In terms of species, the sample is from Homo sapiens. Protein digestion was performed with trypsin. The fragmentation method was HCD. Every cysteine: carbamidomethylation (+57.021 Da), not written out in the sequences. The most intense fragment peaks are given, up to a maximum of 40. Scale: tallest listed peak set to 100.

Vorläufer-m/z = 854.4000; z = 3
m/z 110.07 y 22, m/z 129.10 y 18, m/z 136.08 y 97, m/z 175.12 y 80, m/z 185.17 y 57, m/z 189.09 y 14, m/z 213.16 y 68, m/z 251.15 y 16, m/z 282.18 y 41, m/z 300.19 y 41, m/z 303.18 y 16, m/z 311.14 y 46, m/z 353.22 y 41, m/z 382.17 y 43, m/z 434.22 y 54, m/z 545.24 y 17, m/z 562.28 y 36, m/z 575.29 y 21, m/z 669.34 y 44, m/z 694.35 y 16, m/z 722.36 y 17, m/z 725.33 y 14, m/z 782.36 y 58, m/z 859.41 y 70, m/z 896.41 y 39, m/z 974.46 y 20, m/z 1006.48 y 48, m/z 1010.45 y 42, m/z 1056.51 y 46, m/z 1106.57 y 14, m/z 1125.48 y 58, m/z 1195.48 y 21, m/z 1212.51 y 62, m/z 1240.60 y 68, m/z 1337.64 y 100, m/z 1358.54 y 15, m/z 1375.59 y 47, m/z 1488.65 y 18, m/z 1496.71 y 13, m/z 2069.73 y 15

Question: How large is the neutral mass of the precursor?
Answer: Applying (m/z − 1.00728) × 3 yields 2560.178 Da.

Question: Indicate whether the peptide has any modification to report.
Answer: No, none.

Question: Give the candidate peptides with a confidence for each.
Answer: TSTNLNSQQVIYSDNNGYQMQR (prob. 99%)

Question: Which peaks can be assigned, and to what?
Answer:
| m/z | ion |
|---|---|
| 175.12 | y1+ |
| 303.18 | y2+ |
| 434.22 | y3+ |
| 562.28 | y4+ |
| 725.33 | y5+ |
| 782.36 | y6+ |
| 896.41 | y7+ |
| 1010.45 | y8+ |
| 1125.48 | y9+ |
| 1212.51 | y10+ |
| 1488.65 | y12+ |
| 189.09 | b2+ |
| 974.46 | b9+ |
| 1195.48 | y10-NH3+ |
| 1358.54 | y11-NH3+ |
| 185.17 | internal VI-CO |
| 213.16 | internal VI |
| 136.08 | immonium Y |

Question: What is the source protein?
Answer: Epididymis-specific alpha-mannosidase (MAN2B2, Q9Y2E5), residues 719 to 740.

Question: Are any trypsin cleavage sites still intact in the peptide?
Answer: There are none.